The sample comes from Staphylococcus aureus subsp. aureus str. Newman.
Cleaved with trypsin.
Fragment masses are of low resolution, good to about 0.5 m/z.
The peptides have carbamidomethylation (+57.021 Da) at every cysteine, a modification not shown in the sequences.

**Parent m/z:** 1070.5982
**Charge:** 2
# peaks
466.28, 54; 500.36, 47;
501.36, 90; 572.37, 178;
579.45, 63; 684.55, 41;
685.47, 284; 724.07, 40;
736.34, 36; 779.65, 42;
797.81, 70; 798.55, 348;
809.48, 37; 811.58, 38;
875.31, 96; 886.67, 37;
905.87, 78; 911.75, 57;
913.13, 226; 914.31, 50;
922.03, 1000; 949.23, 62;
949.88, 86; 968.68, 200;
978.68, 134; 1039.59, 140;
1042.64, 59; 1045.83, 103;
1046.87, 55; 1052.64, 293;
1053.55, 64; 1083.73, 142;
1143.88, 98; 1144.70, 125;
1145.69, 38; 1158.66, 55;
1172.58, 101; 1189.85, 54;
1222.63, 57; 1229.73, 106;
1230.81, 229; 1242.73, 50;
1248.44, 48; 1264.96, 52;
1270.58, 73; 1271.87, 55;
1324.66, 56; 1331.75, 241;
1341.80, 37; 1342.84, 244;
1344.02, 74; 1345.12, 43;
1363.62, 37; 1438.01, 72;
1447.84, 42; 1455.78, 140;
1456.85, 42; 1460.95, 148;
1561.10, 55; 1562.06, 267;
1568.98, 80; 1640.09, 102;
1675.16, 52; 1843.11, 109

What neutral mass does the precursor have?
2139.182 Da, where the mass equals 2 times (m/z − 1.00728).

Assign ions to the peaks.
501.36 → y4
572.37 → y5 +A
685.47 → y6 +L
798.55 → y7 +I
911.75 → y8 +I
968.68 → y9 +G
1083.73 → y10 +D
1230.81 → y11 +F
1331.75 → y12 +T
1460.95 → y13 +E
1562.06 → y14 +T
1843.11 → y17 +PAI
922.03 → y17^2
978.68 → y18^2 +L
466.28 → b5
579.45 → b6 +I
809.48 → b8 +TE
1172.58 → b11 +TFD
1229.73 → b12 +G
1342.84 → b13 +I
1455.78 → b14 +I
1568.98 → b15 +L
1640.09 → b16 +A
913.13 → y17-H2O^2
1039.59 → b10-H2O
1324.66 → b13-H2O
1438.01 → b14-H2O
1144.70 → a11
1344.02 → b13 M+1
1456.85 → b14 M+1

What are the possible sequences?
#1 ALLPAITETFDGIILANTTR(+10) [99%]

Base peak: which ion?
The peak at m/z 922.03 is assigned to y17^2, which represents the last 17 residues (PAITETFDGIILANTTR), charge 2+.

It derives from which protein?
Dihydroorotate dehydrogenase (quinone) (pyrD, A0A0H3KAP8), residues 229 to 248.